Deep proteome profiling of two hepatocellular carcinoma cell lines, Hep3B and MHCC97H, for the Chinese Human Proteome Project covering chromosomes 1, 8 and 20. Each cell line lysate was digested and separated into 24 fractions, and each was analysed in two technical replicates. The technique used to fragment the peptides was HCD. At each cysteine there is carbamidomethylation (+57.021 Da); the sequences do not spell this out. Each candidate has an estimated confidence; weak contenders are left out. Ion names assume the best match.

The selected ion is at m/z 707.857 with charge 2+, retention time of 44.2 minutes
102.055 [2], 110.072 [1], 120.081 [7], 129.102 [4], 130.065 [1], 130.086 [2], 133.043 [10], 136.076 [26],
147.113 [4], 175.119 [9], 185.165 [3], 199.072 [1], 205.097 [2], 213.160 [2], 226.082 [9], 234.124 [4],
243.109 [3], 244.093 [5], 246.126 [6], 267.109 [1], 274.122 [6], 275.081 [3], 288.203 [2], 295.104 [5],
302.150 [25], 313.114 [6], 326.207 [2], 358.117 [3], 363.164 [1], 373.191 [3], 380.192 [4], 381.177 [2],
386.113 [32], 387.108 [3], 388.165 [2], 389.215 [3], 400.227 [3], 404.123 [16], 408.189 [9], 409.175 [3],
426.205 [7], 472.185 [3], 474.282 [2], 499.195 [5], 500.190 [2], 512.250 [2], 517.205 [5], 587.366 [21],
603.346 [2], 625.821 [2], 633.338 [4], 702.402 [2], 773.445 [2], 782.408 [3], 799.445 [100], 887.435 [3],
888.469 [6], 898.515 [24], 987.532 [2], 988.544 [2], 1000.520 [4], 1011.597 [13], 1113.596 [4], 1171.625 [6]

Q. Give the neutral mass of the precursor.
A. Multiplying (m/z − 1.00728) by 2 gives a neutral mass of 1413.699 Da.

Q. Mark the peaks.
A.
102.055 a1
133.043 immonium C(cam)
175.119 y1
185.165 internal LV-CO
213.160 internal LV
226.082 b2-H2O
244.093 b2
246.126 internal CL-CO
274.122 internal CL
275.081 internal NC
288.203 y2
373.191 internal CLV
386.113 b3-H2O
388.165 internal NCL
400.227 y6^2+
404.123 b3
474.282 y3
499.195 b4-H2O
512.250 internal PDLW
517.205 b4
587.366 y4
799.445 y6
898.515 y7
1011.597 y8
1171.625 y9

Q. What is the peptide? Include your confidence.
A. ENCLVPDLWIR (very likely, 90%)

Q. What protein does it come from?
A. Spliceosome associated factor 3, U4/U6 recycling protein (SART3, Q15020), residues 339 to 349.

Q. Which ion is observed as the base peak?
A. m/z: 799.445 | Ion: y6 | Description: the last 6 residues (PDLWIR), charge 1+

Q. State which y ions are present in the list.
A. y1, y2, y3, y4, y6, y7, y8 and y9.